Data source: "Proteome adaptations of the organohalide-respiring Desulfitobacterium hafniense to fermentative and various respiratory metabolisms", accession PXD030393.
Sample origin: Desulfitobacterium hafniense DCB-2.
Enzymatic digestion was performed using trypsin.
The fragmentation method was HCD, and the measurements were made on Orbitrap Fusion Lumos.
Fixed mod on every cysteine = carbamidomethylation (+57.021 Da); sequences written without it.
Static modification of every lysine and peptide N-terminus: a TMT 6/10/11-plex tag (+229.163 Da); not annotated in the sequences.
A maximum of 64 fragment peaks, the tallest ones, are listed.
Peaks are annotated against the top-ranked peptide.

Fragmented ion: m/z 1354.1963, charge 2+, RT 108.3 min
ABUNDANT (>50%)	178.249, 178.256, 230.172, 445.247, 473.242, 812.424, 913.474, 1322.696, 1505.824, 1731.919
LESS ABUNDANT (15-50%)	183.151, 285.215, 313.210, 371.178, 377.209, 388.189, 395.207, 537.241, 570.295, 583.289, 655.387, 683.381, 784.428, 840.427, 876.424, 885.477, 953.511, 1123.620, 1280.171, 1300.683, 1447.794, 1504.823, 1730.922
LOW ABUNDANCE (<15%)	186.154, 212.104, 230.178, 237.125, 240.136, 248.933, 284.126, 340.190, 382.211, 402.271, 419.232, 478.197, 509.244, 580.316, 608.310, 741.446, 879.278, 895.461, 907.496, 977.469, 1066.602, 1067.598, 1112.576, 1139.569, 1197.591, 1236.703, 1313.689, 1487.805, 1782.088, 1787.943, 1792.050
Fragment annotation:
395.207,y3
583.289,y5
840.427,y8
953.511,y9
1066.602,y10
1123.620,y11
1236.703,y12
1447.794,y14
1504.823,y15
1730.922,y17
377.209,b1
537.241,b2
876.424,b5
977.469,b6
1487.805,y15-NH3
473.242,b2-CH4SO
570.295,b3-CH4SO
683.381,b4-CH4SO
812.424,b5-CH4SO
913.474,b6-CH4SO
1139.569,b8-CH4SO
509.244,a2
284.126,internal PEG
340.190,internal PIE
371.178,internal CPI
382.211,internal GPNI
608.310,internal PEGPNI
230.172,intact tag
1067.598,y10 iso1
1505.824,y15 iso1
First choice: M(+15.99)CPIETPEGPNIGLIGSLSTYGR
P(correct): 99%
Molecular formula: C114[13C]4H192N29[15N]O38S2
Monoisotopic mass: 2706.3560 Da
Bond coverage: 13 of 22
Precursor neutral mass: 2706.378 Da
Order not fixed by the main ion series: P3-E5, P7-E8, P10-N11, G16-L18, S19-T20, Y21-R23